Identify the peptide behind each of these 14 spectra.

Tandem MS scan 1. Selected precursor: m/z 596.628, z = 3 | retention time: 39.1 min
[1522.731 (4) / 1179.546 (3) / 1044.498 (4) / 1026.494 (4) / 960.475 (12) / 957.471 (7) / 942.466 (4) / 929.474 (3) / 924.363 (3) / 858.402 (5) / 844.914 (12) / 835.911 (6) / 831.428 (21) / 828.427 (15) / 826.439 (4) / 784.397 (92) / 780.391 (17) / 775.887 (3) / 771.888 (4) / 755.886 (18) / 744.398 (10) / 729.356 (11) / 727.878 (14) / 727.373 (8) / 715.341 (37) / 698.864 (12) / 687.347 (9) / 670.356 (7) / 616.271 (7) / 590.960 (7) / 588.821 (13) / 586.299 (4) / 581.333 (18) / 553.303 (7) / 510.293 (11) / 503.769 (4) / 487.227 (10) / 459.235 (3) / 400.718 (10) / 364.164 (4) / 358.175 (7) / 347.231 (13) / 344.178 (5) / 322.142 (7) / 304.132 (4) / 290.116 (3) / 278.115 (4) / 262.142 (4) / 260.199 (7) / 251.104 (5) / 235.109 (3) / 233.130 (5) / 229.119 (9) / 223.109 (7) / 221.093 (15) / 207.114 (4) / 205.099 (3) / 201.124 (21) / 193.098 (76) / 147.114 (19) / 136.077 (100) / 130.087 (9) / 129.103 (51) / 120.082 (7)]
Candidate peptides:
#1 VESRNELESYAYSIK, probability 0.90
Molecular formula: C78H122N20O28 | Explained intensity: 60%
Fragment assignments:
ion	m/z
y1 +K	147.114
y2 +I	260.199
y3 +S	347.231
y4 +Y	510.293
y5 +A	581.333
y6 +Y	744.398
y7 +S	831.428
y8 +E	960.475
y13(2+)	780.391
y14(2+) +E	844.914
b2 +VE	229.119
b5 +SRN	586.299
b6 +E	715.341
b6(2+)	358.175
b7 +L	828.427
b8 +E	957.471
b9 +S	1044.498
y1-H2O	129.103
y1-NH3	130.087
y6-NH3	727.373
y8-H2O	942.466
y12-H2O(2+)	727.878
y13-NH3(2+)	771.888
y14-H2O(2+)	835.911
b9-H2O	1026.494
a2	201.124
a6	687.347
a8	929.474
precursor-NH3(3+)	590.960
internal YA-CO	207.114
internal SY-CO	223.109
internal YA	235.109
internal SY	251.104
internal SYA-H2O	304.132
internal SYA	322.142
internal ESRN	487.227
imm. Y	136.077

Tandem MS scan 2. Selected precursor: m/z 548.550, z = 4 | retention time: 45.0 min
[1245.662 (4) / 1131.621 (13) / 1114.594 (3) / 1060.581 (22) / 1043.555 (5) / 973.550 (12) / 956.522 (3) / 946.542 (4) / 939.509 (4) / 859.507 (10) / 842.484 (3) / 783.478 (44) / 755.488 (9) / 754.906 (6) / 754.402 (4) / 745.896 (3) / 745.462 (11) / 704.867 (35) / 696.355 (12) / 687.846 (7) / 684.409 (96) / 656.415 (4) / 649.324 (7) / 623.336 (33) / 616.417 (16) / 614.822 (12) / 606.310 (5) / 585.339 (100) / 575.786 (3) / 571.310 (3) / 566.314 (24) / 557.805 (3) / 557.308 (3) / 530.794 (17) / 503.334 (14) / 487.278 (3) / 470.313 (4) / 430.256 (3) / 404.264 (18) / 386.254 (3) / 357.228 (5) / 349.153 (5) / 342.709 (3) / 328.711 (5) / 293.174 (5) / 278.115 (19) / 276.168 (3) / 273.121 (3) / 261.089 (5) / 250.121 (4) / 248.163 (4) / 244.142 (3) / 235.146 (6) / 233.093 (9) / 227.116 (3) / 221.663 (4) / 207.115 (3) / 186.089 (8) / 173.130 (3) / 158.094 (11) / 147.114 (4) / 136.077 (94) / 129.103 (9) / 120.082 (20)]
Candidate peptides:
#1 SRIIDVVYNASNNELVRTK, probability 0.98
Molecular formula: C94H159N29O31 | Explained intensity: 89%
Fragment assignments:
ion	m/z
y1 +K	147.114
y2 +T	248.163
y3 +R	404.264
y4 +V	503.334
y5 +L	616.417
y6 +E	745.462
y7 +N	859.507
y7(2+)	430.256
y8 +N	973.550
y8(2+)	487.278
y11 +NAS	1245.662
y11(2+)	623.336
y12(2+) +Y	704.867
y13(2+) +V	754.402
b2 +SR	244.142
b3 +I	357.228
b4 +I	470.313
b5 +D	585.339
b5(2+)	293.174
b6 +V	684.409
b6(2+)	342.709
b7 +V	783.478
b8 +Y	946.542
b9 +N	1060.581
b9(2+)	530.794
b10 +A	1131.621
b10(2+)	566.314
y1-H2O	129.103
y3-H2O	386.254
y7-NH3	842.484
y8-NH3	956.522
y11-NH3(2+)	614.822
y12-NH3(2+)	696.355
b2-NH3	227.116
b9-NH3	1043.555
b10-NH3	1114.594
b10-H2O(2+)	557.308
b10-NH3(2+)	557.805
a6	656.415
a7	755.488
internal NA-CO	158.094
internal NA	186.089
internal YN-CO	250.121
internal NAS	273.121
internal YN	278.115
internal YNA	349.153
imm. Y	136.077
y13(2+) isotope	754.906

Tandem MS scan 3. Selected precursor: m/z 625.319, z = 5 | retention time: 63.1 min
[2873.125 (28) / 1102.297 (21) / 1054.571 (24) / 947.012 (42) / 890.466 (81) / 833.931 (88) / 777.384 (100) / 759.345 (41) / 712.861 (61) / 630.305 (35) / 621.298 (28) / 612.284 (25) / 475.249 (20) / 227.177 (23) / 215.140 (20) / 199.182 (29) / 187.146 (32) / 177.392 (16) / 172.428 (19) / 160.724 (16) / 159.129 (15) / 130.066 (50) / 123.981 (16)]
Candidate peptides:
#1 GREWTEQETLLLLEALELHRDDWNR, probability 0.90
Molecular formula: C137H212N40O44 | Explained intensity: 75%
Fragment assignments:
ion	m/z
y3 +WNR	475.249
y11(2+)	712.861
y12(2+) +E	777.384
y13(2+) +L	833.931
y14(2+) +L	890.466
y15(2+) +L	947.012
b5	630.305
b6 +E	759.345
b5-H2O	612.284
b18-NH3(2+)	1054.571
internal TL-CO	187.146
internal LL-CO	199.182
internal TL	215.140
internal LL	227.177

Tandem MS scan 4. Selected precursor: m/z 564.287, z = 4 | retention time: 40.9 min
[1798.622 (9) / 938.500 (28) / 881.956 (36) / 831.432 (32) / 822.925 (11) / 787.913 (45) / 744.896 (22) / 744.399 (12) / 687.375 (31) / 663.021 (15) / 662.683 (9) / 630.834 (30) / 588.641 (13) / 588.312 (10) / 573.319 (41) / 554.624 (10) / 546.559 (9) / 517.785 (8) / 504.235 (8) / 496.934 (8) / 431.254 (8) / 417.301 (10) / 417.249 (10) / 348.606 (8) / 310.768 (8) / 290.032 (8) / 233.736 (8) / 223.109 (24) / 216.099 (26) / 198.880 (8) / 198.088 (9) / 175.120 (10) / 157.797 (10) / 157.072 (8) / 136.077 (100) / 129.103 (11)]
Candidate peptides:
#1 YSQLTSSNLDSKLREDLER, probability 0.99
Molecular formula: C94H156N28O36 | Explained intensity: 71%
Fragment assignments:
ion	m/z
y1 +R	175.120
y3 +LE	417.249
y9(2+)	573.319
y10(2+) +D	630.834
y11(2+) +L	687.375
y12(2+) +N	744.399
y13(2+) +S	787.913
y14(2+) +S	831.432
y14(3+)	554.624
y15(2+) +T	881.956
y15(3+)	588.312
y16(2+) +L	938.500
y14-NH3(2+)	822.925
a2	223.109
internal SQ-H2O	198.088
internal SQ	216.099
imm. Y	136.077

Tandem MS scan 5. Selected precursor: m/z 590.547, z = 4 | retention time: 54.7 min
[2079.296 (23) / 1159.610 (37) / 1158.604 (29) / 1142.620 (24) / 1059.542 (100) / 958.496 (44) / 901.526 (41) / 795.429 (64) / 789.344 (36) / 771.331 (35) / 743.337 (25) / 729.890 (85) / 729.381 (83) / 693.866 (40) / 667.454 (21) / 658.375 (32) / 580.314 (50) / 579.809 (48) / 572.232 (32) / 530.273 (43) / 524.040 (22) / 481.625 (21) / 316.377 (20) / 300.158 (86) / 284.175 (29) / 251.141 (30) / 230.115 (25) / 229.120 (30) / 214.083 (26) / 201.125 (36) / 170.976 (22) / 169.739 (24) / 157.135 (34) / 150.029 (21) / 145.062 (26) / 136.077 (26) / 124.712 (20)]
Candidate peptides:
#1 SGSAADTQAIADIVTYHLNFHK, probability 0.90
Molecular formula: C104H159N29O34 | Explained intensity: 69%
Fragment assignments:
ion	m/z
y2 +HK	284.175
y5 +LNF	658.375
y6 +H	795.429
y7 +Y	958.496
y8 +T	1059.542
y8(2+)	530.273
y9 +V	1158.604
y9(2+)	579.809
y11(2+) +DI	693.866
y12(2+) +A	729.381
b2 +SG	145.062
b9	789.344
b3-H2O	214.083
b7-H2O	572.232
b9-H2O	771.331
internal VT	201.125
internal DI	229.120
internal TQ	230.115
internal IAD	300.158
imm. Y	136.077
y9(2+) isotope	580.314
y9 isotope	1159.610

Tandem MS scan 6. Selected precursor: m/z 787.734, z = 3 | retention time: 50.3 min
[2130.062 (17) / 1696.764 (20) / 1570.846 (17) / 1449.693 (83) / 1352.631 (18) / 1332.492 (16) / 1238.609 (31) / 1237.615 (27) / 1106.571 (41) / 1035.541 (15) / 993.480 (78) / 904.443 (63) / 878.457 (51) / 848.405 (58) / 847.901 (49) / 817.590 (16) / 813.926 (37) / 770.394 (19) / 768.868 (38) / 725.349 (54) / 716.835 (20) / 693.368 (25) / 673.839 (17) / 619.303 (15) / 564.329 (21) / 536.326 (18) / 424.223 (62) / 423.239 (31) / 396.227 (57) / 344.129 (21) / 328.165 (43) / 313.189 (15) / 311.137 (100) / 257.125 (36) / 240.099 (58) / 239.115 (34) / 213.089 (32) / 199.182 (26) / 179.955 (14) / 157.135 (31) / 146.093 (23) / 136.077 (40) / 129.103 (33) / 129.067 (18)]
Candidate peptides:
#1 QQAIILGTSPDMIDNAENRFK, probability 0.99
Molecular formula: C101H165N29O34S | Explained intensity: 75%
Fragment assignments:
ion	m/z
y4	564.329
y5 +E	693.368
y7 +NA	878.457
y8 +D	993.480
y9 +I	1106.571
y10 +M	1237.615
y10(2+)	619.303
y11 +D	1352.631
y12 +P	1449.693
y12(2+)	725.349
y13(2+) +S	768.868
y15(2+) +GT	847.901
y16(2+) +L	904.443
b2 +QQ	257.125
b3 +A	328.165
y1-H2O	129.103
y12-NH3(2+)	716.835
b2-H2O	239.115
b2-NH3	240.099
b3-NH3	311.137
b4-H2O	423.239
b4-NH3	424.223
b5-H2O	536.326
b12-NH3	1238.609
internal PD	213.089
internal QAI	313.189
internal PDM	344.129
y15(2+) isotope	848.405

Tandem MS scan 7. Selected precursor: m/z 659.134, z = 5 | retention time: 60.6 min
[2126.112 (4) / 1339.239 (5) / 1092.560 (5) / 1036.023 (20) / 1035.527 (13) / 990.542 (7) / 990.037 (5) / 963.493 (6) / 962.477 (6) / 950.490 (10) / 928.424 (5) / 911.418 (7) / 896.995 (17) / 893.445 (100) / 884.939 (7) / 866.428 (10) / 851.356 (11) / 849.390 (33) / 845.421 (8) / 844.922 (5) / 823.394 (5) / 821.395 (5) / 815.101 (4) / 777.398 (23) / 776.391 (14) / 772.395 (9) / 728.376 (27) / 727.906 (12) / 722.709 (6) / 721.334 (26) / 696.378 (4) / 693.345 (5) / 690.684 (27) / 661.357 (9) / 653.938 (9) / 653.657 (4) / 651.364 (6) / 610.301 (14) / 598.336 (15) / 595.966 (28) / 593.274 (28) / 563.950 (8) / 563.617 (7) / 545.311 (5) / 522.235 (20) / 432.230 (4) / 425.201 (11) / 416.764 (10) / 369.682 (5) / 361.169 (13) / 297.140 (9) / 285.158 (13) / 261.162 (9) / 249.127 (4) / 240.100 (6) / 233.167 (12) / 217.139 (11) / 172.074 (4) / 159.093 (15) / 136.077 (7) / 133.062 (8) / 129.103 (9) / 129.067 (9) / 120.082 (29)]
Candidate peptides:
#1 RYSDAQQLFLGNLPHC(+57.02)ATEEELRALFGR, probability 0.90
Molecular formula: C144H223N43O44S | Explained intensity: 68%
Fragment assignments:
ion	m/z
y7(2+)	416.764
y12(2+)	696.378
y13(2+) +C(+57.02)	776.391
y14(2+) +H	844.922
y14(3+)	563.617
y15(2+) +P	893.445
y15(3+)	595.966
y18(2+) +GNL	1035.527
y18(3+)	690.684
y19(3+) +L	728.376
y20(3+) +F	777.398
y21(3+) +L	815.101
b4	522.235
b5 +A	593.274
b5(2+)	297.140
b6 +Q	721.334
b6(2+)	361.169
b7 +Q	849.390
b7(2+)	425.201
b8 +L	962.477
y15-NH3(2+)	884.939
a7	821.395
internal GN	172.074
internal LF-CO	233.167
internal LF	261.162
internal LGN	285.158
internal FLGN	432.230
imm. F	120.082
imm. Y	136.077
y14(3+) isotope	563.950
y14(2+) isotope	845.421
y18(2+) isotope	1036.023

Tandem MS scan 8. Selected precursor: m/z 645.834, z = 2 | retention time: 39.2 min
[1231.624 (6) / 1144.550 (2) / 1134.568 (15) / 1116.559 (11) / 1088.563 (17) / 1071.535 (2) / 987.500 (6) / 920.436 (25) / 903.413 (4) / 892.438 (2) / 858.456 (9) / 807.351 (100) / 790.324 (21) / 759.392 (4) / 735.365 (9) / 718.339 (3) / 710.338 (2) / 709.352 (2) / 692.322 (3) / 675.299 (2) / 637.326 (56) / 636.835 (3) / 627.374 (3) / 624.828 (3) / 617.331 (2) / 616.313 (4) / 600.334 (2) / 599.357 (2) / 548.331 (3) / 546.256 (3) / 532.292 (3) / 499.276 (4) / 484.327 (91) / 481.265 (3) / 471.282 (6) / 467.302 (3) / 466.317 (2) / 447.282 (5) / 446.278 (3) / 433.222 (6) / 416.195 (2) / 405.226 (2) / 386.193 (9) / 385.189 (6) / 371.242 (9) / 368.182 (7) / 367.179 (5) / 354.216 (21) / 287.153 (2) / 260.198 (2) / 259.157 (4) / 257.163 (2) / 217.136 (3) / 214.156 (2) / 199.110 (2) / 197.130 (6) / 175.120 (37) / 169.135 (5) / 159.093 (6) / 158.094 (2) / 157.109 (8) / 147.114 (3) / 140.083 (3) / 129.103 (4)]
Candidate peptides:
#1 RFEVC(+57.02)DLPVR, probability 0.99
Molecular formula: C56H91N17O16S | Explained intensity: 80%
Fragment assignments:
ion	m/z
y1 +R	175.120
y3 +PV	371.242
y4 +L	484.327
y5 +D	599.357
y6 +C(+57.02)	759.392
y7 +V	858.456
y8 +E	987.500
y9 +F	1134.568
b3 +RFE	433.222
b4 +V	532.292
b5 +C(+57.02)	692.322
b6 +D	807.351
b7 +L	920.436
b9 +PV	1116.559
y1-H2O	157.109
y1-NH3	158.094
y2-NH3	257.163
y3-NH3	354.216
y4-H2O	466.317
y4-NH3	467.302
b2-NH3	287.153
b3-NH3	416.195
b5-NH3	675.299
b6-NH3	790.324
b7-NH3	903.413
a3	405.226
a7	892.438
a9	1088.563
precursor-H2O(2+)	636.835
precursor-NH3(2+)	637.326
internal PV-CO	169.135
internal PV	197.130

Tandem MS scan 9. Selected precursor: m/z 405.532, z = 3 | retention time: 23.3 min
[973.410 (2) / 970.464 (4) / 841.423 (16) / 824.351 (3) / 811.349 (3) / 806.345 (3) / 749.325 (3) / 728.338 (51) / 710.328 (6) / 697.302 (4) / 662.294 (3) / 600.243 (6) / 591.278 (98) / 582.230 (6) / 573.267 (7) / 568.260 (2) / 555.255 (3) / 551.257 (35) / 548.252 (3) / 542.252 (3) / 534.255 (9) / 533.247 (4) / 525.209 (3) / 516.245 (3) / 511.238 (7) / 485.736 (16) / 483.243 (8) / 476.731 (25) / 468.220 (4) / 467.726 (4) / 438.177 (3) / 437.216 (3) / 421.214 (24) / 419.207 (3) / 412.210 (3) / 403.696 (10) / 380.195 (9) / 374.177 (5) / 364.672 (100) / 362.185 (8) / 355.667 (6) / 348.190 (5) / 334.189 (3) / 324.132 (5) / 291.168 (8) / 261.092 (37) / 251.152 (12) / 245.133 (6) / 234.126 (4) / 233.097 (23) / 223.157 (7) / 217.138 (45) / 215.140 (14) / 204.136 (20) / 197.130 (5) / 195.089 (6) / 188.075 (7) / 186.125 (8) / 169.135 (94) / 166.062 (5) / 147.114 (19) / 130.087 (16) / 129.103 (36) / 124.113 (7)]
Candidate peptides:
#1 LMELHGEGGSGK, probability 0.99
Molecular formula: C50H83N15O18S | Explained intensity: 76%
Fragment assignments:
ion	m/z
y1 +K	147.114
y2 +G	204.136
y3 +S	291.168
y4 +G	348.190
y6 +EG	534.255
y7 +G	591.278
y8 +H	728.338
y8(2+)	364.672
y9 +L	841.423
y9(2+)	421.214
y10 +E	970.464
y10(2+)	485.736
y11(2+) +M	551.257
b2 +LM	245.133
b3 +E	374.177
y1-H2O	129.103
y1-NH3	130.087
y2-H2O	186.125
y6-H2O	516.245
y7-H2O	573.267
y8-H2O	710.328
y8-H2O(2+)	355.667
y9-H2O(2+)	412.210
y10-H2O(2+)	476.731
y11-H2O(2+)	542.252
a2	217.138
internal HG	195.089
internal LH-CO	223.157
internal ME-CO	233.097
internal LH	251.152
internal ME	261.092
internal HGE	324.132
internal ELH-H2O	362.185
internal ELH	380.195
internal ELHG	437.216
internal MELH	511.238

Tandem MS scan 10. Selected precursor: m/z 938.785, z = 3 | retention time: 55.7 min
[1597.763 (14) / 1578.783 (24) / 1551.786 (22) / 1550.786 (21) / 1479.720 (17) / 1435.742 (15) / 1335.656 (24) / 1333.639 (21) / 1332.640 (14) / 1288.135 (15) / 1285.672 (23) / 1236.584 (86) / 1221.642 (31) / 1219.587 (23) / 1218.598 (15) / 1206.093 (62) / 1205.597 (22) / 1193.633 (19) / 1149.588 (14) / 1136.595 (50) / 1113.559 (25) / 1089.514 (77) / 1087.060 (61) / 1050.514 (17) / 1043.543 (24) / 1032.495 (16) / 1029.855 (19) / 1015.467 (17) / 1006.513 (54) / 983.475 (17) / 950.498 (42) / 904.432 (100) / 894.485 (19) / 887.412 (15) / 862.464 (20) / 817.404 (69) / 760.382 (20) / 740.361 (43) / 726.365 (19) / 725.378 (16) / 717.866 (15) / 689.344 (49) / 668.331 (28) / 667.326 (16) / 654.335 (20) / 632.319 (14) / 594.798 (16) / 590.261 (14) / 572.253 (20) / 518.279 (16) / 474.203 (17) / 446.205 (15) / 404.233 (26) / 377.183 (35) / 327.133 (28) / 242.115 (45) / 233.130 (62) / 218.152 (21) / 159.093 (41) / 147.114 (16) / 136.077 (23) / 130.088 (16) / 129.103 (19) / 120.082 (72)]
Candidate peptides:
#1 SGPYGQLFRPDNFVFGQSGAGNNWAK, probability 0.99
Molecular formula: C128H180N36O37 | Explained intensity: 65%
Fragment assignments:
ion	m/z
y1 +K	147.114
y2 +A	218.152
y3 +W	404.233
y4 +N	518.279
y5 +N	632.319
y6 +G	689.344
y7 +A	760.382
y8 +G	817.404
y9 +S	904.432
y10 +Q	1032.495
y11 +G	1089.514
y12 +F	1236.584
y13 +V	1335.656
y13(2+)	668.331
y22(2+)	1205.597
b3 +SGP	242.115
b6 +YGQ	590.261
b9 +LFR	1006.513
b11 +PD	1218.598
b12 +N	1332.640
b13 +F	1479.720
b13(2+)	740.361
b14 +V	1578.783
y1-H2O	129.103
y1-NH3	130.088
y9-NH3	887.412
y10-NH3	1015.467
b6-H2O	572.253
a14	1550.786
internal PDN	327.133
internal PYGQ	446.205
internal PDNF	474.203
imm. F	120.082
imm. Y	136.077
imm. W	159.093
y22(2+) isotope	1206.093
b12 isotope	1333.639
a14 isotope	1551.786

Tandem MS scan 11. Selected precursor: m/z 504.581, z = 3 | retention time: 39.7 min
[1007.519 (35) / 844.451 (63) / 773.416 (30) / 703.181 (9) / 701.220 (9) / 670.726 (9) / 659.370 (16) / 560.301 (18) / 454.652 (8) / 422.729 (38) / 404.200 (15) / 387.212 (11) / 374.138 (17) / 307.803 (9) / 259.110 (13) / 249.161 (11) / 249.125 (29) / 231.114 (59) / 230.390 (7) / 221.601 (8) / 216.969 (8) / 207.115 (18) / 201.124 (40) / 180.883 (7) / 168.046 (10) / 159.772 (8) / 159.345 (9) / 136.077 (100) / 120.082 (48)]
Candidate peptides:
#1 EFDLYANVRPC(+57.02)K, probability 0.99
Molecular formula: C67H102N18O20S | Explained intensity: 65%
Fragment assignments:
ion	m/z
y3 +PC(+57.02)K	404.200
y4 +R	560.301
y5 +V	659.370
y6 +N	773.416
y6(2+)	387.212
y7 +A	844.451
y7(2+)	422.729
y8 +Y	1007.519
b2-H2O	259.110
b3-H2O	374.138
a2	249.125
imm. F	120.082
imm. Y	136.077

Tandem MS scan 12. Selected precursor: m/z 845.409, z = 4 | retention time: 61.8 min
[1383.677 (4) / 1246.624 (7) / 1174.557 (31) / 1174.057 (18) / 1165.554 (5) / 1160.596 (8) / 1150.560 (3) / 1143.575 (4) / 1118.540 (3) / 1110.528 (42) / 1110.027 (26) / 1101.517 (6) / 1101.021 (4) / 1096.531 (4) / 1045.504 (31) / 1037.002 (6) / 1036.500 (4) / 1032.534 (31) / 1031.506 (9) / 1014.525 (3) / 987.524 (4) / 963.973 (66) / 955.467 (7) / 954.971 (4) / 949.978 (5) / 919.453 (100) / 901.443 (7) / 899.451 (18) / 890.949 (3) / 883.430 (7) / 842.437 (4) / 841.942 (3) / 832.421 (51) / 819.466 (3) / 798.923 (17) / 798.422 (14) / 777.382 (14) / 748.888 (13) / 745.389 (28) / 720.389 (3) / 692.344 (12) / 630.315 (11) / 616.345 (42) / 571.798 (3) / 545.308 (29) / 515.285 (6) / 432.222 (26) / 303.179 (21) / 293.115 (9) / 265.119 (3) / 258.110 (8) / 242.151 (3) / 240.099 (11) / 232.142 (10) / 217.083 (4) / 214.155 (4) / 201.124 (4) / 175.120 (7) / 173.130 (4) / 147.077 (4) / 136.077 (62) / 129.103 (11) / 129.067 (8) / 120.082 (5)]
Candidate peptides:
#1 KATVDDFPLC(+57.02)VHLVSDEYEQLSSEALEAGR, probability 0.99
Molecular formula: C146H228N38O52S | Explained intensity: 94%
Fragment assignments:
ion	m/z
y1 +R	175.120
y2 +G	232.142
y3 +A	303.179
y4 +E	432.222
y5 +L	545.308
y6 +A	616.345
y7 +E	745.389
y8 +S	832.421
y9 +S	919.453
y10 +L	1032.534
y11 +Q	1160.596
b5	515.285
b6 +D	630.315
b7 +F	777.382
b9 +PL	987.524
b11 +C(+57.02)V	1246.624
b12 +H	1383.677
b12(2+)	692.344
b13(2+) +L	748.888
b14(2+) +V	798.422
b15(2+) +S	841.942
b16(2+) +D	899.451
b17(2+) +E	963.973
b18(2+) +Y	1045.504
b19(2+) +E	1110.027
b20(2+) +Q	1174.057
y9-H2O	901.443
y10-H2O	1014.525
y11-NH3	1143.575
y11-H2O(2+)	571.798
b17-H2O(2+)	954.971
b18-H2O(2+)	1036.500
b19-H2O(2+)	1101.021
b19-NH3(2+)	1101.517
internal AG	129.067
internal TV-CO	173.130
internal TV	201.124
internal QL-CO	214.155
internal SE	217.083
internal EQ-H2O	240.099
internal QL	242.151
internal EQ	258.110
internal EY-CO	265.119
internal EY	293.115
internal PLC(+57.02)VHL	720.389
imm. F	120.082
imm. Y	136.077
b14(2+) isotope	798.923
b15(2+) isotope	842.437
b17-H2O(2+) isotope	955.467
b18-H2O(2+) isotope	1037.002
b19(2+) isotope	1110.528
b20(2+) isotope	1174.557

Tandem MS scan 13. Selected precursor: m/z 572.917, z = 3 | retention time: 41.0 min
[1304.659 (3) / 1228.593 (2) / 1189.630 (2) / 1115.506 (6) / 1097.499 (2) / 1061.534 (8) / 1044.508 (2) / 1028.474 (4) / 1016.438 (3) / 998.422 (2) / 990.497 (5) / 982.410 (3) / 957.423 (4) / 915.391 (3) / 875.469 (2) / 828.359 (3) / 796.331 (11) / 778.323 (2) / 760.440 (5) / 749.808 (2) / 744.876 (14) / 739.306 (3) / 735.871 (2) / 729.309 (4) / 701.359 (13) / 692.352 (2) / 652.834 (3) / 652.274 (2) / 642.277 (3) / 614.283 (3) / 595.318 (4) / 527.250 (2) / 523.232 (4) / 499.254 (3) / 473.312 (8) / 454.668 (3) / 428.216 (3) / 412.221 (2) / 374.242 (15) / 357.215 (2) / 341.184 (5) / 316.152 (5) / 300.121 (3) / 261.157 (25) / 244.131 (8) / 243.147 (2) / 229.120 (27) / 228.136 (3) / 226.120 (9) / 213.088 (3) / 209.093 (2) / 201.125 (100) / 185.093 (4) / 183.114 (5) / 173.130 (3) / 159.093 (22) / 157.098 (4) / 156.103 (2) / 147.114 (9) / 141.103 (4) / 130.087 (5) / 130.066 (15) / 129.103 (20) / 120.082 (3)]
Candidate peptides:
#1 LDTGNFSWGSEC(+57.02)STR, probability 0.90
Molecular formula: C71H105N21O27S | Explained intensity: 39%
Fragment assignments:
ion	m/z
y4	523.232
y5 +E	652.274
y6 +S	739.306
y7 +G	796.331
y8 +W	982.410
b2 +LD	229.120
y7-H2O	778.323
a2	201.125
imm. F	120.082
imm. W	159.093

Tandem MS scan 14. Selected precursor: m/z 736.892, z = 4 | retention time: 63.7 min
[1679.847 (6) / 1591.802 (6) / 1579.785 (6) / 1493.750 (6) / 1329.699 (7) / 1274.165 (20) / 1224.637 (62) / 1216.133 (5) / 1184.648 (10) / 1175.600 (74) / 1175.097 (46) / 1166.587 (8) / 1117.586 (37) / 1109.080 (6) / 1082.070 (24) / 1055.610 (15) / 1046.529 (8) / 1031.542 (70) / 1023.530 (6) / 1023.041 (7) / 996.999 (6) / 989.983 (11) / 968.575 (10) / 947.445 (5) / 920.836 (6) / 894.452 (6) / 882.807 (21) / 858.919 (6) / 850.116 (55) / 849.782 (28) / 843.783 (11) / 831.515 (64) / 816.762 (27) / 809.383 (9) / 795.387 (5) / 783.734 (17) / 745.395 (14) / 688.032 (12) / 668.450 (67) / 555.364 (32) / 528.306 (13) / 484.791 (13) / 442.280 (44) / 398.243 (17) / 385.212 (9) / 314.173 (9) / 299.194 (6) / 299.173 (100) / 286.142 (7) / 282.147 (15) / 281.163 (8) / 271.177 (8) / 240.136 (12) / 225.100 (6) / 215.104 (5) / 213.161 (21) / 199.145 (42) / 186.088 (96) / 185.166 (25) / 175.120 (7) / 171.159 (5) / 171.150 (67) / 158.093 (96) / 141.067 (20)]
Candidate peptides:
#1 NAIVVVDATPFRQWYESHYLLPLGR, probability 0.99
Molecular formula: C138H206N36O36 | Explained intensity: 89%
Fragment assignments:
ion	m/z
y1 +R	175.120
y4 +PLG	442.280
y5 +L	555.364
y6 +L	668.450
y7 +Y	831.515
y8 +H	968.575
y8(2+)	484.791
y9 +S	1055.610
y9(2+)	528.306
y10 +E	1184.648
y16(2+)	1031.542
y16(3+)	688.032
y17(2+) +T	1082.070
y18(2+) +A	1117.586
y18(3+)	745.395
y19(2+) +D	1175.097
y19(3+)	783.734
y20(2+) +V	1224.637
y20(3+)	816.762
y21(2+) +V	1274.165
y21(3+)	849.782
y22(3+) +V	882.807
b2 +NA	186.088
b3 +I	299.173
b4 +V	398.243
y11-H2O	1329.699
y18-NH3(2+)	1109.080
y19-NH3(2+)	1166.587
b3-H2O	281.163
b3-NH3	282.147
a2	158.093
a3	271.177
internal VV-CO	171.150
internal IV-CO	185.166
internal VV	199.145
internal IV	213.161
internal VD	215.104
internal SH	225.100
internal VDA	286.142
internal VVD	314.173
internal VVDA	385.212
y21(3+) isotope	850.116
y19(2+) isotope	1175.600

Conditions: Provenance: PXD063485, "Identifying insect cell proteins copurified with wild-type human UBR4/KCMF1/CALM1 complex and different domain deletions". The sample under study is from Trichoplusia ni. Complexes overexpressed in High Five cells, purified by HisTrap and size-exclusion chromatography; in-solution urea denaturation, DTT/IAA, digestion with trypsin, LysC or AspN (semi-specific N-terminal search); Orbitrap Exploris 480. Proteolysis was carried out with trypsin. Instrument: Orbitrap Exploris 480; fragmentation: HCD.